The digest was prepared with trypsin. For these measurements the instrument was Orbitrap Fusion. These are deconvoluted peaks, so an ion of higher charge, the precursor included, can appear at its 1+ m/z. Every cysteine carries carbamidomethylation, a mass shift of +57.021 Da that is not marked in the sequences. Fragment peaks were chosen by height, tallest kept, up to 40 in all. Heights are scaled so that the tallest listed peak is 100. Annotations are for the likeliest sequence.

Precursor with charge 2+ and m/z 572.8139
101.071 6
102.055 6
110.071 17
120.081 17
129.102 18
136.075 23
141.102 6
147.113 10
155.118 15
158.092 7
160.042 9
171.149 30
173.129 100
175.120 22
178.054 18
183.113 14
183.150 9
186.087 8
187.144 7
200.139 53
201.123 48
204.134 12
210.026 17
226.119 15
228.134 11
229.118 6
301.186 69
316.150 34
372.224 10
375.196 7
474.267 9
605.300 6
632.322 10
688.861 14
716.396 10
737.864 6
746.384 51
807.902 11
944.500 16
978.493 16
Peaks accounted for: 147.113 y1 +K, 204.134 y2 +G, 301.186 y3 +P, 372.224 y4 +A, 716.396 y8, 944.500 y10 +DL, 201.123 b2 +SI, 316.150 b3 +D, 129.102 y1-H2O, 183.113 b2-H2O, 173.129 a2, 226.119 int. APG, 229.118 int. ID
Possible identities:
1. SIDLSGSLAPGK	0.99
Modifications: none
Molecular formula: C49H85N13O18
Monoisotopic mass: 1143.6136 Da
Precursor error: -0.3 ppm
Bond coverage: 7 of 11
Measured neutral mass: 1143.613 Da
Residues the ladder does not order: S1-I2, S5-L8